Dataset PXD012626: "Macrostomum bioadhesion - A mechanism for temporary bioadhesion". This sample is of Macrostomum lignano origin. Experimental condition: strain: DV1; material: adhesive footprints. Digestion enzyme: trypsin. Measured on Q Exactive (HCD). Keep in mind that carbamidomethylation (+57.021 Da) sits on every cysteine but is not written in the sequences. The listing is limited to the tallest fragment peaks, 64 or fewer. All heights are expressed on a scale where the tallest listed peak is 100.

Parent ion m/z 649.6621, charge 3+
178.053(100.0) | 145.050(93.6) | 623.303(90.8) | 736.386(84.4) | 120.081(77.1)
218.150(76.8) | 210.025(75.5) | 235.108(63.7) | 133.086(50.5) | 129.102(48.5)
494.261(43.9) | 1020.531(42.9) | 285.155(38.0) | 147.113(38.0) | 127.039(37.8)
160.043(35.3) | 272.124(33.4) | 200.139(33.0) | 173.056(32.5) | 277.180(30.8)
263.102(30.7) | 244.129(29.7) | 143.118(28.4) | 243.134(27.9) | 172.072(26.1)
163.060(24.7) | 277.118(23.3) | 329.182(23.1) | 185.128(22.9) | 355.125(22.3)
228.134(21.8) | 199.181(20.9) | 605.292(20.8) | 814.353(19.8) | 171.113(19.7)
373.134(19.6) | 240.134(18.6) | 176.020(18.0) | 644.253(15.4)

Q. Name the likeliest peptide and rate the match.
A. DGVEENLGLGNLIEFEAK (prob. 99%)

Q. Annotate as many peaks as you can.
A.
120.081 → Imm-F
129.102 → y1-H2O
143.118 → int LG-CO
147.113 → y1
171.113 → int LG
172.072 → int GN
173.056 → b2
200.139 → y2-H2O
218.150 → y2
228.134 → int NL
243.134 → int IE
244.129 → a3
272.124 → b3
277.118 → int EF
285.155 → int NLG
329.182 → y3-H2O
355.125 → int EEN-H2O
373.134 → int EEN
494.261 → y4
605.292 → y5-H2O
623.303 → y5
644.253 → b6
736.386 → y6
814.353 → b8
1020.531 → y9

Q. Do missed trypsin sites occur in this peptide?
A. No site was missed.

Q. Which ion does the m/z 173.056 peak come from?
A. m/z 173.056 is assigned as b2, that is, the first 2 residues (DG), charge 1+.

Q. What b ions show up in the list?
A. b2, b3, b6 and b8.

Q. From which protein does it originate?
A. Ldh_1_C domain-containing protein (A0A1I8JP52), residues 89 to 106; number of other genes with the same peptide: 11.